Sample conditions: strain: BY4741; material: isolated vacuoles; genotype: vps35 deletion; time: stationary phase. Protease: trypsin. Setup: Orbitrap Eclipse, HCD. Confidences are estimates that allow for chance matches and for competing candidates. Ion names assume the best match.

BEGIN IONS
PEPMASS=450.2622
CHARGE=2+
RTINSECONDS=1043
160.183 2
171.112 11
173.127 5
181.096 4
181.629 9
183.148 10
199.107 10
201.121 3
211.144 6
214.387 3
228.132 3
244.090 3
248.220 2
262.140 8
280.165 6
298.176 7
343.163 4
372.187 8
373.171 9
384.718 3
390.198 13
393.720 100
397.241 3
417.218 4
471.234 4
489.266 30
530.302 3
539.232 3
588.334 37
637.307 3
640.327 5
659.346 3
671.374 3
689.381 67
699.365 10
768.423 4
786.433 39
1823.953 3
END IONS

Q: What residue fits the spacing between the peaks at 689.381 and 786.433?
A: The separation is 97.052, consistent with proline (P) at residue mass 97.053.

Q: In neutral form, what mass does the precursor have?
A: 898.510 Da, calculated as (m/z − 1.00728) × 2.

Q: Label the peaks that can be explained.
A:
ion	m/z
y(2)	262.140
y(3)	390.198
y(4)	489.266
y(5)	588.334
y(6)	689.381
y(7)	786.433
y(7)^2+	393.720
b(2)	211.144
y(3)-18	372.187
y(3)-17	373.171
y(6)-18	671.374
y(7)-18	768.423
y(7)-18^2+	384.718
a(2)	183.148
int. PT-28	171.112
int. TV-28	173.127
int. PT-18	181.096
int. PT	199.107
int. TV	201.121
int. VQ	228.132
int. QD	244.090
int. PTV-18	280.165
int. PTV	298.176
int. VQD	343.163
int. PTVV	397.241
int. PTVVQD	640.327

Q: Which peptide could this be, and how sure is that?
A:
* IPTVVQDK 99%

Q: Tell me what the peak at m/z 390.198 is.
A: The peak at m/z 390.198 is the ion y(3), which here means the last 3 residues (QDK), charge 1+.

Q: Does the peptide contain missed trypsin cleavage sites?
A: Missed sites: 0.